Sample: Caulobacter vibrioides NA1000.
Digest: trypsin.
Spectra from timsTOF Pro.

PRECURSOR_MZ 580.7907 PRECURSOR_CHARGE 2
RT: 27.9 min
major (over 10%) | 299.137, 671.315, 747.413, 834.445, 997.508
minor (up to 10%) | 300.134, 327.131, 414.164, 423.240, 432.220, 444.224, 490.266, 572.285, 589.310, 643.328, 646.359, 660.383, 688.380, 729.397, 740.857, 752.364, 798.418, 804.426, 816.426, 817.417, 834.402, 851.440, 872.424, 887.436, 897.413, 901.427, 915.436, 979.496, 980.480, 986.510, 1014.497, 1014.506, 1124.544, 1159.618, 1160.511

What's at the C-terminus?
Glutamine, Q.

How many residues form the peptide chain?
Its length is 9 residues.

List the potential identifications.
YYSTRPFVQ
Probability correct: 0.99

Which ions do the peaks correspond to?
299.137 a2+
327.131 b2+
414.164 b3+
490.266 y4+
646.359 y5+
671.315 b5+
729.397 y6-H2O+
747.413 y6+
816.426 y7-H2O+
817.417 y7-NH3+
834.445 y7+
887.436 a7+
897.413 b7-H2O+
915.436 b7+
979.496 y8-H2O+
980.480 y8-NH3+
986.510 a8+
997.508 y8+
1014.506 b8+

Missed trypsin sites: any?
No missed sites.

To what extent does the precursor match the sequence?
The mass error is +0.5 ppm, as the calculated m/z is 580.7904.

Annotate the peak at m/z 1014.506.
The peak at m/z 1014.506 is the ion b8+, which here means the first 8 residues (YYSTRPFV), charge 1+.

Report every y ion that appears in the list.
y4, y5, y6, y7 and y8.